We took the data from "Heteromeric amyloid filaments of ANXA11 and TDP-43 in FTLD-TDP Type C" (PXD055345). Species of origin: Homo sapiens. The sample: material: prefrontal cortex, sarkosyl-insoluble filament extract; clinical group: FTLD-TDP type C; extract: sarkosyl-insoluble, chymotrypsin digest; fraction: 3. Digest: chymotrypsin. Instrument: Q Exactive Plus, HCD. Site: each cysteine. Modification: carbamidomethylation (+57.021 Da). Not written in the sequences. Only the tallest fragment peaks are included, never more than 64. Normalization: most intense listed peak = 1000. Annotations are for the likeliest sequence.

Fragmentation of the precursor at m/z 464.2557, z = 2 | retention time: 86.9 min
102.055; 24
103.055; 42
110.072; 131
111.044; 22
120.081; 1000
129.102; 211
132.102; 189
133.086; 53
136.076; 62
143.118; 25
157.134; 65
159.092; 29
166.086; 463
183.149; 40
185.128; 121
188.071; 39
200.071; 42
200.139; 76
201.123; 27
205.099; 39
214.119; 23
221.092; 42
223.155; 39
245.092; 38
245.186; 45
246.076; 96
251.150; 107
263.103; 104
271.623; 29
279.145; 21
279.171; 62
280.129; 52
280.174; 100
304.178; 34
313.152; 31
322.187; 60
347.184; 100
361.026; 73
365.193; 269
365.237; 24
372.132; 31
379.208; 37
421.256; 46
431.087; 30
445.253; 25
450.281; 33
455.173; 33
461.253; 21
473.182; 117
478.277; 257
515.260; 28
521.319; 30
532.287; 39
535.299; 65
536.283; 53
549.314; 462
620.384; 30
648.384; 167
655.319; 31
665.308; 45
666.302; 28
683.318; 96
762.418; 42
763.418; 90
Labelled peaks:
166.09: y1
280.13: y2
365.19: b3
478.28: b4
549.31: b5
648.38: b6
762.42: b7
263.10: y2-17
347.18: b3-18
461.25: b4-17
532.29: b5-17
200.14: a2
450.28: a4
521.32: a5
620.38: a6
157.13: int. LA-28
185.13: int. LA
214.12: int. VN
223.16: int. IH-28
251.15: int. IH
322.19: int. HLA
421.26: int. HLAV
110.07: Imm-H
120.08: Imm-F
Interpretation: NIHLAVNF
ID confidence: confident, 99%
Other possibilities: none in contention
Mods: none; Elemental formula: C43H66N12O11; Precursor error: -0.6 ppm; Matched intensity: 64%; Bond coverage: 5 of 7; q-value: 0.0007; Protein match: Large ribosomal subunit protein uL1 (RPL10A, P62906); Organism: Homo sapiens; Precursor neutral mass: 926.497 Da; Order taken from the database: N1-H3